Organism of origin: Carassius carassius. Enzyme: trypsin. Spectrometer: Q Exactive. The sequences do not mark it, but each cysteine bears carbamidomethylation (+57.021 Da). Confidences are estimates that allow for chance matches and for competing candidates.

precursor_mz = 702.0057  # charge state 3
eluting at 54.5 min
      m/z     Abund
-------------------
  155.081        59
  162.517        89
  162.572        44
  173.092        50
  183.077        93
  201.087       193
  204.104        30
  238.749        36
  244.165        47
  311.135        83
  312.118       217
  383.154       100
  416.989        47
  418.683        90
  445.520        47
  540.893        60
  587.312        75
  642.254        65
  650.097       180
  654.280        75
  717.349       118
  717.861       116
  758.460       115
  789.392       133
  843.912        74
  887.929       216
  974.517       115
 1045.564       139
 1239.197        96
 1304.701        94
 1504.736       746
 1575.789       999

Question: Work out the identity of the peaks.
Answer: {"y2 +PK": 244.165, "y7": 758.460, "y9 +SE": 974.517, "y10 +A": 1045.564, "y11++ +Q": 587.312, "y13++ +ME": 717.349, "y14 +A": 1504.736, "y15 +A": 1575.789, "y17++ +AQ": 887.929, "b2 +EA": 201.087, "y16-NH3++": 843.912, "b2-H2O": 183.077, "b3-H2O": 312.118, "b4-H2O": 383.154, "b7-NH3": 654.280, "a2": 173.092}

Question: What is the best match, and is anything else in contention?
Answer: EAEAQAAMEQASEGSLTRPK
Confidence in the match: high, 99%
Not ruled out: none

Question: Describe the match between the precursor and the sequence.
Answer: Computed m/z 702.0040, giving +2.4 ppm error.

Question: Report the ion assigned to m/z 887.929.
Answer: The m/z 887.929 peak is y17++, meaning the last 17 residues (AQAAMEQASEGSLTRPK), charge 2+.